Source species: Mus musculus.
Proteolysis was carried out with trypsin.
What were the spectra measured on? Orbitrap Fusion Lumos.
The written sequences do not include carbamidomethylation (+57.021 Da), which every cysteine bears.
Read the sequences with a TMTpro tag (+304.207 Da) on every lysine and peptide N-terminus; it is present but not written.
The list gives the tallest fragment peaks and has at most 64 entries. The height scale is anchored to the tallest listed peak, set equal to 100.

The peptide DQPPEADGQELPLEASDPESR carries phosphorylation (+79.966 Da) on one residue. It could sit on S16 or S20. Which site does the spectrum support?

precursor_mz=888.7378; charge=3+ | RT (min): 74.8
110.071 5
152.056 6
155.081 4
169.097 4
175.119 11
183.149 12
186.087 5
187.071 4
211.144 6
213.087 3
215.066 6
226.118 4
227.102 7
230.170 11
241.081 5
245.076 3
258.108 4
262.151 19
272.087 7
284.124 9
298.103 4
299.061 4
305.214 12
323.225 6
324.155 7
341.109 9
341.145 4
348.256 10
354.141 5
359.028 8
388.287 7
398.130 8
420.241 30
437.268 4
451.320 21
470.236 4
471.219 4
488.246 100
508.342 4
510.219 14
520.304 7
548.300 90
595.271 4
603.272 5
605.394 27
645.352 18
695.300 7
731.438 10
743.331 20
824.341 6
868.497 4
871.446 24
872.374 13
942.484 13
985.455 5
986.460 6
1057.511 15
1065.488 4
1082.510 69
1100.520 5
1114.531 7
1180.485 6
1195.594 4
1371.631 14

Looking at y2 at 262.151, y4 at 488.246 and y5 at 603.272, the match is with S16, not with S20. Result: site S16, DQPPEADGQELPLEAS(+79.97)DPESR.

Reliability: 0.99
Fragment matches: 175.119 = y1, 262.151 = y2, 488.246 = y4, 603.272 = y5, 1180.485 = y10, 420.241 = b1, 548.300 = b2, 645.352 = b3, 871.446 = b5, 942.484 = b6, 1057.511 = b7, 1114.531 = b8, 1371.631 = b10, 470.236 = y4-18, 471.219 = y4-17, 743.331 = y7-98, 872.374 = y8-98, 985.455 = y9-98, 1082.510 = y10-98, 1195.594 = y11-98, 520.304 = a2, 183.149 = int LP-28, 186.087 = int GQ, 187.071 = int AD, 211.144 = int LP, 213.087 = int DP, 226.118 = int QP, 227.102 = int PE, 258.108 = int QE, 324.155 = int PPE, 510.219 = int PPEAD, 305.214 = cleaved tag, 986.460 = y9-98 13C